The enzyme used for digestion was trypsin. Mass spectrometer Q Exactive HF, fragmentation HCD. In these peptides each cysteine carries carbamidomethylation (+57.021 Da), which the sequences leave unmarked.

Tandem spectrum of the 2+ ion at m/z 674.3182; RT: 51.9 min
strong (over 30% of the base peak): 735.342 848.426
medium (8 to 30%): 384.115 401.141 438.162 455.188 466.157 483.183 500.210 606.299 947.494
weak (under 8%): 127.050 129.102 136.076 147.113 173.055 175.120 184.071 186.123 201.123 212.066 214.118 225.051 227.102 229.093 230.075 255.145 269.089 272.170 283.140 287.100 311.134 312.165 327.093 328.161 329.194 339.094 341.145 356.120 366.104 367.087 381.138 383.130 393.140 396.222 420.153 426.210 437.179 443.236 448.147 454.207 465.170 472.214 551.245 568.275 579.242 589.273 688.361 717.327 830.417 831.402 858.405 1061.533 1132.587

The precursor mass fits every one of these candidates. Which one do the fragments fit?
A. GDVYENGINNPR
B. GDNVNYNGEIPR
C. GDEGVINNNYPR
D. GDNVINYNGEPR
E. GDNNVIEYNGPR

E = GDNNVIEYNGPR.

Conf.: 99%
Peak identities: immonium Y = 136.076; b(2) = 173.055; y(1) = 175.120; int NV-CO = 186.123; int NV = 214.118; int NN = 229.093; int DN = 230.075; y(2)-NH3 = 255.145; b(3)-H2O = 269.089; y(2) = 272.170; b(3) = 287.100; y(3)-NH3 = 312.165; int NNV = 328.161; y(3) = 329.194; b(4)-H2O = 383.130; b(4)-NH3 = 384.115; b(4) = 401.141; y(4)-NH3 = 426.210; y(4) = 443.236; a(5) = 472.214; b(5)-NH3 = 483.183; b(5) = 500.210; y(5)-NH3 = 589.273; y(5) = 606.299; y(6)-H2O = 717.327; y(6) = 735.342; y(7)-H2O = 830.417; y(7)-NH3 = 831.402; y(7) = 848.426; y(8) = 947.494; y(9) = 1061.533